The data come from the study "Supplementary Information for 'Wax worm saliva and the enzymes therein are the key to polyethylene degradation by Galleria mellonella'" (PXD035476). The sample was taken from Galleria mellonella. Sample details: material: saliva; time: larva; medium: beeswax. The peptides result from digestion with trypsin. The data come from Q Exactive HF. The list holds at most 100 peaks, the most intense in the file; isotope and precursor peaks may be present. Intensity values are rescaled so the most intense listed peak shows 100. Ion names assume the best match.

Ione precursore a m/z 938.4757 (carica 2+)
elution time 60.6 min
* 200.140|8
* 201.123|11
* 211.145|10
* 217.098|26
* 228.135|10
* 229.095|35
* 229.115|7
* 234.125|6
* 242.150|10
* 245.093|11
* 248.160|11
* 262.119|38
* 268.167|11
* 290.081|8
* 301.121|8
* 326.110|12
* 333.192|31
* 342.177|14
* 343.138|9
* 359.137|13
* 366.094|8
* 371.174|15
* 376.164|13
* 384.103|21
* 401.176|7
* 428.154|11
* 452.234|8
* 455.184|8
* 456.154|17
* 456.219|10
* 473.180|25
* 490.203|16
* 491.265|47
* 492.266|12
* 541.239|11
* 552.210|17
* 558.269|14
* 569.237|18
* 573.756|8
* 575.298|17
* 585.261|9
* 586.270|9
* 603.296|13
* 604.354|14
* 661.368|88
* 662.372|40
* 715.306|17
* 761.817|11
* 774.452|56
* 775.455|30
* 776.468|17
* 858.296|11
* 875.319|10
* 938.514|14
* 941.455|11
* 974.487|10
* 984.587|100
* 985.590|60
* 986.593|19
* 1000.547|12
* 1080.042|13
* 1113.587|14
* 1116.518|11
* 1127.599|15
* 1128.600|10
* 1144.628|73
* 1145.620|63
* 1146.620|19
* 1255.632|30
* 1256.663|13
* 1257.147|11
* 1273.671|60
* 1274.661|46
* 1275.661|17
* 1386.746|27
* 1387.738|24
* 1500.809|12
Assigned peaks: internal NL-CO (200.140) | internal PI (211.145) | internal NL (228.135) | internal NN (229.095) | a(2)+ (234.125) | b(2)-NH3+ (245.093) | b(2)+ (262.119) | internal EC(cam) (290.081) | y(2)+ (333.192) | internal NNL (342.177) | internal NNN (343.138) | b(3)-NH3+ (359.137) | internal C(cam)PI (371.174) | b(3)+ (376.164) | internal NNNL (456.219) | b(4)-NH3+ (473.180) | b(4)+ (490.203) | y(4)+ (491.265) | y(4)+ isotope (492.266) | a(5)+ (575.298) | b(5)-NH3+ (586.270) | b(5)+ (603.296) | y(5)+ (604.354) | y(6)+ (661.368) | y(6)+ isotope (662.372) | b(6)-NH3+ (715.306) | y(7)+ (774.452) | y(7)+ isotope (775.455) | b(7)-NH3+ (875.319) | y(9)+ (984.587) | y(9)+ isotope (985.590) | y(9)+ 2nd isotope (986.593) | y(10)-NH3+ (1127.599) | y(10)-NH3+ isotope (1128.600) | y(10)+ (1144.628) | y(11)-H2O+ (1255.632) | y(11)-NH3+ (1256.663) | y(11)+ (1273.671) | y(12)+ (1386.746) | y(12)+ isotope (1387.738) | y(13)+ (1500.809)
Best candidate: FNNNLEC(cam)PILGLGTWK
Confidence in the match: very strong
Mods: carbamidomethylation on C7
Calculated mass: 1874.9349 Da
Backbone bonds with an ion: 11 of 15
From protein: Aldo-keto reductase family 1 member B1-like (LOC128201671, A0ABM3MVW9)
Species: Galleria mellonella
Measured neutral mass: 1874.937 Da